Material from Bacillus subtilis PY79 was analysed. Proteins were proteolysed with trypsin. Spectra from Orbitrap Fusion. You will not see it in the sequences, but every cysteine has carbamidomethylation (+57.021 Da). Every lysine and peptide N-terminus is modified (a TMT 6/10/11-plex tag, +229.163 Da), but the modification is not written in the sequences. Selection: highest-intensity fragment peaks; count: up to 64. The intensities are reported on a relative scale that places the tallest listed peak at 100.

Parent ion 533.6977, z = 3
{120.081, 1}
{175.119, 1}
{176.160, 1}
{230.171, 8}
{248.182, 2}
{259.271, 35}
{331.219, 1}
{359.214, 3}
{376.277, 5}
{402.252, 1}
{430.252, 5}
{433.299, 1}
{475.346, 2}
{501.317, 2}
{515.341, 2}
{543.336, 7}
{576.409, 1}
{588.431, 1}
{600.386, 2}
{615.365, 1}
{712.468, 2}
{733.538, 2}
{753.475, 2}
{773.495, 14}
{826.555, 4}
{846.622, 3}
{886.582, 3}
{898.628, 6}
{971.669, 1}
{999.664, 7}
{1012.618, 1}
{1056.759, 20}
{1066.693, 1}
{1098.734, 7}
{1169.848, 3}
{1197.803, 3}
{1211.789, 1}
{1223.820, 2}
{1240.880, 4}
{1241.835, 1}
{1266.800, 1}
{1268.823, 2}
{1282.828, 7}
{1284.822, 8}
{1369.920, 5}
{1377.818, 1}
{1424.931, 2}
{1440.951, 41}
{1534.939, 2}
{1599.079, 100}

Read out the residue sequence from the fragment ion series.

A precursor at m/z 533.6977 with charge 3+ means a neutral mass of 1598.071 Da.

y ladder from the C-terminus, baseline water + proton = 19.018:
y1 376.277: +357.259 = K(+229.16)
y2 733.538: +357.261 = K(+229.16)
y3 846.622: +113.084 = L/I
y5 1056.759: +210.137 = maybe L/I + P; order not shown
y6 1169.848: +113.089 = L/I
y7 1240.880: +71.032 = A
Interval from the last y ion to the full peptide (MH+): 358.20 = E with the terminal +229.16

b series | from N-terminus | start H+ (1.007):
b1 359.214: +358.207 = E with the terminal +229.16
b2 430.252: +71.038 = A
b3 543.336: +113.084 = L/I
b5 753.475: +210.139 = maybe L/I + P; order not shown
b7 1223.820: +470.345 = maybe K(+229.16) + L/I; order not shown
MH+ minus water minus the last b ion: 357.25 = K(+229.16)

Partial sequence: EAL[gap 210.139]LKK. L stands for leucine or isoleucine, which have the same mass.

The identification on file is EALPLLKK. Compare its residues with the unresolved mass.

- PL: calculated 210.137, observed 210.139
Calculated mass 1598.074 Da; observed 1598.071 Da.

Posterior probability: 0.99
Peak assignments: cleaved tag = 230.171; a1 = 331.219; b1 = 359.214; y1 = 376.277; b2 = 430.252; a3 = 515.341; b3 = 543.336; y2 = 733.538; b5 = 753.475; y3 = 846.622; y5 = 1056.759; y6 = 1169.848; b7 = 1223.820; y7 = 1240.880; p = 1599.079
Further peaks fit a co-eluting peptide: KADILVVAVGR [z=3] - y1 = 175.119; y5 = 501.317; y6 = 600.386; b3 = 773.495; y8 = 826.555; b4 = 886.582; b5 = 999.664; y10 = 1012.618; b6 = 1098.734; b7 = 1197.803; b10 = 1424.931